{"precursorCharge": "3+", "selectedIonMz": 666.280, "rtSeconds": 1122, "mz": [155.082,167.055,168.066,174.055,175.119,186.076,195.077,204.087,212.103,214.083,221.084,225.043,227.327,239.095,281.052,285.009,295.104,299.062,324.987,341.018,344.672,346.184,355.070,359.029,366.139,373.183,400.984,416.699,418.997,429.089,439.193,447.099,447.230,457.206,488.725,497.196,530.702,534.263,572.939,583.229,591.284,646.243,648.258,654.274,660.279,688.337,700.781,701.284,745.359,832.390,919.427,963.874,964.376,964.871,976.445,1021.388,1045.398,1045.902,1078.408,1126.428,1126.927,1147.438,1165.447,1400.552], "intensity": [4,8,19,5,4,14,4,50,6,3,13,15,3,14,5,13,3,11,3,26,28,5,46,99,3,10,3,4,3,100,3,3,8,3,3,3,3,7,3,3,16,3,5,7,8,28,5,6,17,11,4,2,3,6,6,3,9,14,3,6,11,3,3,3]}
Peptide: MENSDSNDKGSGDQSAAQR, possible
Peak identities: 175.119 (y(1)) | 416.699 (y(8)(2+)) | 488.725 (y(10)(2+)) | 530.702 (b(10)-H2O(2+)) | 583.229 (b(11)(2+)) | 660.279 (p-H2O(3+)) | 832.390 (y(8)) | 919.427 (y(9)) | 976.445 (y(10)) | 1021.388 (b(9)) | 1078.408 (b(10)) | 1147.438 (b(11)-H2O) | 1165.447 (b(11))

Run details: Sample conditions: material: plasma. enzyme=trypsin. The fragmentation method was HCD.